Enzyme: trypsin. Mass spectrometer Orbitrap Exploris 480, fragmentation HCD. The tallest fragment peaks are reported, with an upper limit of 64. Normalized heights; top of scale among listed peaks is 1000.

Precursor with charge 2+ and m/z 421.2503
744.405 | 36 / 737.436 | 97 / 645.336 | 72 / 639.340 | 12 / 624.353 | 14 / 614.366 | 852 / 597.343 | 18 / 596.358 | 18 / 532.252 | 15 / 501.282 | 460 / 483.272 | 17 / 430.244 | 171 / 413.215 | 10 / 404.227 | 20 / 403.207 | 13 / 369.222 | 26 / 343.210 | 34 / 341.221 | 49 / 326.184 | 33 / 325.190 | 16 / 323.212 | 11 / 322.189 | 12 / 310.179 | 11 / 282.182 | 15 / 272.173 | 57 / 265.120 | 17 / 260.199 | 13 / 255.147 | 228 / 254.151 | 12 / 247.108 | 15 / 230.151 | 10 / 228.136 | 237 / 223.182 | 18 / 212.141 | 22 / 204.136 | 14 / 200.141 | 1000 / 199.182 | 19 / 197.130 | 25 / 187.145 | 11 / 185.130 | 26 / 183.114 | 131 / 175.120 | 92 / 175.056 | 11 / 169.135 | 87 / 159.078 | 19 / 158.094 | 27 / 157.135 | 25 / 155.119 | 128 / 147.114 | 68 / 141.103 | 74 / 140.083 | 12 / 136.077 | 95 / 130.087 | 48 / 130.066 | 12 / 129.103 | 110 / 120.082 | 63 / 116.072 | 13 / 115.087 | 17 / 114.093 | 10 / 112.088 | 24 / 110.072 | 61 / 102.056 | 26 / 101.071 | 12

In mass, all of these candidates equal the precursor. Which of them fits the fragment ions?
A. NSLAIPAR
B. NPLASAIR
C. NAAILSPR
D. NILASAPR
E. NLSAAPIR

NILASAPR, candidate D.

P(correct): 0.99
Annotated peaks:
y1 +R: 175.12
y2 +P: 272.17
y3 +A: 343.21
y4 +S: 430.24
y5 +A: 501.28
y6 +L: 614.37
b2 +NI: 228.14
b3 +L: 341.22
y1-NH3: 158.09
y2-NH3: 255.15
y3-NH3: 326.18
y4-NH3: 413.22
y5-H2O: 483.27
y6-H2O: 596.36
y6-NH3: 597.34
b3-H2O: 323.21
a2: 200.14
int(LA-CO): 157.14
int(AS): 159.08
int(LA): 185.13
Imm-R-NH3: 112.09